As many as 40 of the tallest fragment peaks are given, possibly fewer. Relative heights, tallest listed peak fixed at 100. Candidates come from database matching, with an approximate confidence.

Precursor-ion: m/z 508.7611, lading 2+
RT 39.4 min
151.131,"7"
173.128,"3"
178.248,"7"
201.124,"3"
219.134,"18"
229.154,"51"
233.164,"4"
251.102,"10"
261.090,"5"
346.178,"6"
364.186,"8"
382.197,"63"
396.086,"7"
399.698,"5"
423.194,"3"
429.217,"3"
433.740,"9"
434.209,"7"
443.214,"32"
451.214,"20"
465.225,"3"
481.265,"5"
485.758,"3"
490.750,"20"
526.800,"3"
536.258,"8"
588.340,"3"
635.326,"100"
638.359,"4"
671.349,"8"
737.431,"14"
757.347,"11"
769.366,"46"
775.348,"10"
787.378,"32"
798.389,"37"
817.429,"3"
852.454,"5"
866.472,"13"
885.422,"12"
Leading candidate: NHNVAVYSI - 98%
Formula: C45H69N13O14
Calculated monoisotopic mass: 1015.5087 Da
Error: -1.0 ppm
Intensity explained: 51%
Bonds covered: 5 of 8
Protein match: Protein phosphatase 1L (PPM1L, Q5SGD2)
Protein positions: 90-98
Order not fixed by the main ion series: N1-V4
Annotated peaks:
y2 219.134
y3 382.197
y4 481.265
b4 465.225
b5 536.258
b6 635.326
b7 798.389
b7++ 399.698
b8 885.422
b8++ 443.214
y2-H2O 201.124
y3-H2O 364.186
b8-H2O++ 434.209
int YS 251.102

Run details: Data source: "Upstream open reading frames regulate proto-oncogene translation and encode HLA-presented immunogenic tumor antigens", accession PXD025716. Material from Homo sapiens was analysed. Experimental condition: material: CD34-enriched hematopoietic progenitor cells from mobilized blood; clinical group: benign (no hematological malignancy); extract: HLA class I peptides (W6/32 immunoaffinity); method: nano-LC-MS/MS, Orbitrap Fusion Lumos, CID, positive. Digestion protocol: none (no protease). Fragmentation = CID.